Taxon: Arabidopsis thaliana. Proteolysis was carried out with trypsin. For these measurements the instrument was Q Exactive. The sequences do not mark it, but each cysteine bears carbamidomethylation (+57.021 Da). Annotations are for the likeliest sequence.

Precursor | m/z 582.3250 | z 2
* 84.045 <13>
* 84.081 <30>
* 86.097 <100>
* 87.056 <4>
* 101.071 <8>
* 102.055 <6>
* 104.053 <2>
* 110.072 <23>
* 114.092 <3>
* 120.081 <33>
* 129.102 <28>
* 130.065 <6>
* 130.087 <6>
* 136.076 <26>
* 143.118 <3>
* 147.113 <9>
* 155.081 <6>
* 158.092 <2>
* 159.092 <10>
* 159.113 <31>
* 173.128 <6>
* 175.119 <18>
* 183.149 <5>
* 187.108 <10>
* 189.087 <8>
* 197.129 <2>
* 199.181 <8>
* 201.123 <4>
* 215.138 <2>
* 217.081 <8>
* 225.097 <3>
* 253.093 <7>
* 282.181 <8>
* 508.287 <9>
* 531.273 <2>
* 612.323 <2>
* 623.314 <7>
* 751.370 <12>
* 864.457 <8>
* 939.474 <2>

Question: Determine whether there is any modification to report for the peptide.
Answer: The answer is no.

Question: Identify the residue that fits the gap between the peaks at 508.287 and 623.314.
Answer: The gap amounts to 115.027; the matching residue is aspartate (D) at residue mass 115.027.

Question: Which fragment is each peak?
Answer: y1 +R 175.12, y4 +SFV 508.29, y5 +D 623.31, y6 +Q 751.37, y7 +L 864.46, b2 +VS 187.11, y1-NH3 158.09, b3-H2O 282.18, a2 159.11, int SL-CO 173.13, int SL 201.12, imm. Q-NH3 84.05, imm. L/I 86.10, imm. Q 101.07, imm. F 120.08

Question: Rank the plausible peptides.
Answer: VSLLQDSFVR
Estimated confidence: 0.99
Next best: none

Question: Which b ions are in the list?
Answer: b2.

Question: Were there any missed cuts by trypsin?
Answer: No site was missed.